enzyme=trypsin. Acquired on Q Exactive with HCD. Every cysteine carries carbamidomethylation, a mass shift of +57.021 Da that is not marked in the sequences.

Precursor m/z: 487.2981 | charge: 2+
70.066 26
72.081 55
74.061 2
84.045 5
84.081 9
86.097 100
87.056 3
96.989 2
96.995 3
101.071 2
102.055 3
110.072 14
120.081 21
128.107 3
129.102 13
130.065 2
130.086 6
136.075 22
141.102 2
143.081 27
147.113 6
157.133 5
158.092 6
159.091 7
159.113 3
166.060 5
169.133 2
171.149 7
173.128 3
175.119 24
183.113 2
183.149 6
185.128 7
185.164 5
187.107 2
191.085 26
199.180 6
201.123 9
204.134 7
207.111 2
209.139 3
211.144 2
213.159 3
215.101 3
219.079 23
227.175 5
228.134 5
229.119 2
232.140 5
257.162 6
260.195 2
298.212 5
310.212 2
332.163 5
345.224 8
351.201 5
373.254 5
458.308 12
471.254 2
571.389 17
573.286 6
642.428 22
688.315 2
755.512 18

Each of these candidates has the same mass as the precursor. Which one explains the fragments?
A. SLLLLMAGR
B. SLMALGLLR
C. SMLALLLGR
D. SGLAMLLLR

C (SMLALLLGR).

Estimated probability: 0.99
Annotation:
immonium L/I 86.097
internal LA-CO 157.133
y1-NH3 158.092
y1 175.119
internal LA 185.128
a2 191.085
internal LL-CO 199.180
b2 219.079
internal LL 227.175
y2 232.140
internal LAL 298.212
b3 332.163
y3 345.224
y4 458.308
y5 571.389
y6 642.428
y7 755.512